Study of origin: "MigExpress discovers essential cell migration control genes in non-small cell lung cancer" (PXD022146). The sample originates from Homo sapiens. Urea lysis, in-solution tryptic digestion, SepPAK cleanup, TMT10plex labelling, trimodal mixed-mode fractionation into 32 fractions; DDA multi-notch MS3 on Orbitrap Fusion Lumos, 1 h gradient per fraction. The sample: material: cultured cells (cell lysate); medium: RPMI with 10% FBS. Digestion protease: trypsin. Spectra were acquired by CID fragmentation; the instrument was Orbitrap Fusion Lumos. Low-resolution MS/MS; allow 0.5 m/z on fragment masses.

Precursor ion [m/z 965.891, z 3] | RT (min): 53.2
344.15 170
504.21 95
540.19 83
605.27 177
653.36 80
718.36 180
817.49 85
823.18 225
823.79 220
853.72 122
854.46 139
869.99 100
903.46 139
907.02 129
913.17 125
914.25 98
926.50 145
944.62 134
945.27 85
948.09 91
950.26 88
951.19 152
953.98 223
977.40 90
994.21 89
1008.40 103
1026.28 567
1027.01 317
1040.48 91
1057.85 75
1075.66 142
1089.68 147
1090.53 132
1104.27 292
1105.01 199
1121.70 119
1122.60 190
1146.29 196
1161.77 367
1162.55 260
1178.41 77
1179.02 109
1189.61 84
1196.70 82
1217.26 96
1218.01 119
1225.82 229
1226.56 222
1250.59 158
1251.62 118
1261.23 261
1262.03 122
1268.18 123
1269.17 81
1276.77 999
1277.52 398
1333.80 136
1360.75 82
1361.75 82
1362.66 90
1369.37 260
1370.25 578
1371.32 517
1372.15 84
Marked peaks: 344.15 -> b1 | 504.21 -> y2 | 540.19 -> b3 | 605.27 -> y3 | 653.36 -> b4 | 718.36 -> y4 | 817.49 -> y5 | 823.79 -> y12(2+) | 903.46 -> b14(2+) | 944.62 -> y14(2+) | 951.19 -> b15-H2O(2+) | 977.40 -> y6 | 994.21 -> y15(2+) | 1008.40 -> b7 | 1040.48 -> b16(2+) | 1057.85 -> y16(2+) | 1089.68 -> b17(2+) | 1121.70 -> b8 | 1146.29 -> b18(2+) | 1179.02 -> y18(2+) | 1189.61 -> y8 | 1196.70 -> b19(2+) | 1250.59 -> b9 | 1251.62 -> b9 13C | 1276.77 -> y20(2+)
Top candidate: (tmt)-NPVLQQVLEGRNEVLC(cam)VLTQK(tmt)
Confidence in the match: 0.99
Mods: a TMT 6/10/11-plex tag on the N-terminus, carbamidomethylation on C16 and a TMT 6/10/11-plex tag on K21; Formula: C121[13C]8H221N33[15N]2O37S; Calculated monoisotopic mass: 2894.6417 Da; Explained intensity: 34%; Bonds covered: 15 of 20; Species: Homo sapiens; Precursor neutral mass: 2894.651 Da; Order not shown by the fragments: P2-V3, G10-E13, Q20-K21